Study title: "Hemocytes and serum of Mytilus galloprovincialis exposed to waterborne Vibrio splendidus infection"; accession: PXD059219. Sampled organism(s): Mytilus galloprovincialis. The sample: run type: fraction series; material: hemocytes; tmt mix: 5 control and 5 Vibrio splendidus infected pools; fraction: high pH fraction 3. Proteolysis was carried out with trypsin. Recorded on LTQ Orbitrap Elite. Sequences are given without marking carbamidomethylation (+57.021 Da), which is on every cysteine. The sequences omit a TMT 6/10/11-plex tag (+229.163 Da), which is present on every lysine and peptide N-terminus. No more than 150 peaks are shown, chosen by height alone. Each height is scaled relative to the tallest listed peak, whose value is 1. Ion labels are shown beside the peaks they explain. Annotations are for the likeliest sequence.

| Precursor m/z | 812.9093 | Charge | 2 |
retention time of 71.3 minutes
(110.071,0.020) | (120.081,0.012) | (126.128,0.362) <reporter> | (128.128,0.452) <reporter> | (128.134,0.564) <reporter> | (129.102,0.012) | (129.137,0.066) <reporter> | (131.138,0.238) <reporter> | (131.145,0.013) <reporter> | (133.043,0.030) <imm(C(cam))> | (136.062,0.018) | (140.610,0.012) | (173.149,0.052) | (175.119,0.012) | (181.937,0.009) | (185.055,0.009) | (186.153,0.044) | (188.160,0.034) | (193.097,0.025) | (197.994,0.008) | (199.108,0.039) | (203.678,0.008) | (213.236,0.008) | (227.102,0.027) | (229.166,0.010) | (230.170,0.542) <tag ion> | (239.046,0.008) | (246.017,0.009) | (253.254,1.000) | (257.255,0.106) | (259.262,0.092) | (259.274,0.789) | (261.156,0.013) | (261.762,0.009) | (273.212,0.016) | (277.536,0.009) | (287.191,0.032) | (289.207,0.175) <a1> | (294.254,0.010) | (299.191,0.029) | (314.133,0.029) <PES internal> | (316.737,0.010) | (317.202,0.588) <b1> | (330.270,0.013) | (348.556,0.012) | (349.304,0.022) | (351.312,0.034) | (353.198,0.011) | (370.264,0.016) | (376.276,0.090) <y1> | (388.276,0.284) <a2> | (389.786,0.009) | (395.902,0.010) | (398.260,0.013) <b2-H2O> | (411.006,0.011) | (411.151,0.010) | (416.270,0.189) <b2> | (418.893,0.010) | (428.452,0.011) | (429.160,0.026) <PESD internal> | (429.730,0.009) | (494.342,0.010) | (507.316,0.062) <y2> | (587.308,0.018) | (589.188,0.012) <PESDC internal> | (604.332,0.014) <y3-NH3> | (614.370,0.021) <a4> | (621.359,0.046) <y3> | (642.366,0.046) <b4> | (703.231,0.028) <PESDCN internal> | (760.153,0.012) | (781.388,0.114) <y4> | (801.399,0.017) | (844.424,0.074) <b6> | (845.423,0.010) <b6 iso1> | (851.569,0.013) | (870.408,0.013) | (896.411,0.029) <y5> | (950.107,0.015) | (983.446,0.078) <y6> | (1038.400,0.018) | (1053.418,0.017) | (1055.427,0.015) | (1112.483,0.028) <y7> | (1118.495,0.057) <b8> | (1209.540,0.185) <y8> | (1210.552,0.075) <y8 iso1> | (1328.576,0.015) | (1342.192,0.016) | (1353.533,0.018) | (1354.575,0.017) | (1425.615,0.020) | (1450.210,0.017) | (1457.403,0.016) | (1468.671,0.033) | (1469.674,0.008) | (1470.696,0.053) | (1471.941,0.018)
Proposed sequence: SVPESDCNMK
ID confidence: very high
Mods: only the fixed ones
Intensity explained: 60%
Backbone bonds with an ion: 9 of 9
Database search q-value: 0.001
From protein: WSC domain-containing protein (AM593_09035, A0A3L5TS35)
Position in protein: 96-105
Taxon: Mytilus galloprovincialis
Order taken from the database: none